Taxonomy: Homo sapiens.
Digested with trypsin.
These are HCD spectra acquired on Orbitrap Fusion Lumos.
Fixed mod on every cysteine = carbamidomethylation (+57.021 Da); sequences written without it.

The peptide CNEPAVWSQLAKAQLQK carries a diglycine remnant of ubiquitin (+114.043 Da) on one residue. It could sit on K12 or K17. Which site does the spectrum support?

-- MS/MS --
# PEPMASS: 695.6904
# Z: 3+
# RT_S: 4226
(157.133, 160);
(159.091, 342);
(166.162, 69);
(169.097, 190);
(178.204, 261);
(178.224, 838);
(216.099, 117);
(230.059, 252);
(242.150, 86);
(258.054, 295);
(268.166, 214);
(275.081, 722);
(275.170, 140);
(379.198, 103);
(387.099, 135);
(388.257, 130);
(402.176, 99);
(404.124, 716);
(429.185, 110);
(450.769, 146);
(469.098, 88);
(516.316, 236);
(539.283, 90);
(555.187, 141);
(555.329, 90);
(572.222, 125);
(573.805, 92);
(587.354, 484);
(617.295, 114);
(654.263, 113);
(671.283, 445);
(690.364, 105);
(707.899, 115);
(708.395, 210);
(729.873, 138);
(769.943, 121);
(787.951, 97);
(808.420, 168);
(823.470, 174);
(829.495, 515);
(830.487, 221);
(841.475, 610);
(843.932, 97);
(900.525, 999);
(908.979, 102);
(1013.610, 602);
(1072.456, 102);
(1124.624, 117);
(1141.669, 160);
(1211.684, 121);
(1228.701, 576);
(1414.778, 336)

The evidence from y2 at 275.170, y4 at 516.316 and y5 at 587.354 fits K12 and not K17. Site: K12. Peptide: CNEPAVWSQLAK(gg)AQLQK.

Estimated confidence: 0.99
Fragment assignments:
900.525,y7
275.081,b2
404.124,b3
841.475,y14++
1013.610,y8
1228.701,y10
829.495,y6
587.354,y5
671.283,b6
159.091,imm(W)
1414.778,y11
258.054,b2-NH3
516.316,y4
268.166,PAV internal
169.097,PA internal
1141.669,y9
450.769,y7++
555.187,b5-NH3
275.170,y2
387.099,b3-NH3
388.257,y3
572.222,b5
1211.684,y10-NH3
216.099,SQ internal
707.899,y11++
654.263,b6-NH3
1072.456,b9
402.176,WSQ internal
555.329,QLAK(gg) internal
242.150,QL internal